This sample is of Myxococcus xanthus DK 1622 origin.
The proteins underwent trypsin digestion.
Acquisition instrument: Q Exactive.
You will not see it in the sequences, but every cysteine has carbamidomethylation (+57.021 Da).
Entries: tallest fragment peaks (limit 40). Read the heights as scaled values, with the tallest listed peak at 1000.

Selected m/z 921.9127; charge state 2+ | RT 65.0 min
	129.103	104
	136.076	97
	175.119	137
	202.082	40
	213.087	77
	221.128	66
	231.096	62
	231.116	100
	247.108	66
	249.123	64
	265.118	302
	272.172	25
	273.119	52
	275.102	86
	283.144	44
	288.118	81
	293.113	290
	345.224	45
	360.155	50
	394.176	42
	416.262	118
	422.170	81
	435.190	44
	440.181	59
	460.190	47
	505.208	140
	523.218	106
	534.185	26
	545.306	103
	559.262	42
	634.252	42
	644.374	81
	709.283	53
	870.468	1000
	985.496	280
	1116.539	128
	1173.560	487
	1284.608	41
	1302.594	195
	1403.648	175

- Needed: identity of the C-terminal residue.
  Arginine, R.

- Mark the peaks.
  175.119: y1
345.224: y3
416.262: y4
545.306: y5
644.374: y6
870.468: y8
985.496: y9
1116.539: y10
1173.560: y11
1302.594: y12
1403.648: y13
293.113: b2
440.181: b3
275.102: b2-H2O
422.170: b3-H2O
523.218: b4-H2O
709.283: b6-H2O
265.118: a2
213.087: DP internal
221.128: FT-CO internal
231.096: TE internal
249.123: FT internal
288.118: TEG internal
435.190: FTEG internal
136.076: imm(Y)

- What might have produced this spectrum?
  EYFTEGMDPEVEAAVR
Est. probability: 99%

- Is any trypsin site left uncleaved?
  The peptide contains none.

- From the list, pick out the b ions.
  b2 and b3.

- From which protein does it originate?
  Glutamyl-tRNA(Gln) amidotransferase subunit A (gatA, Q1DCA3), residues 266 to 281.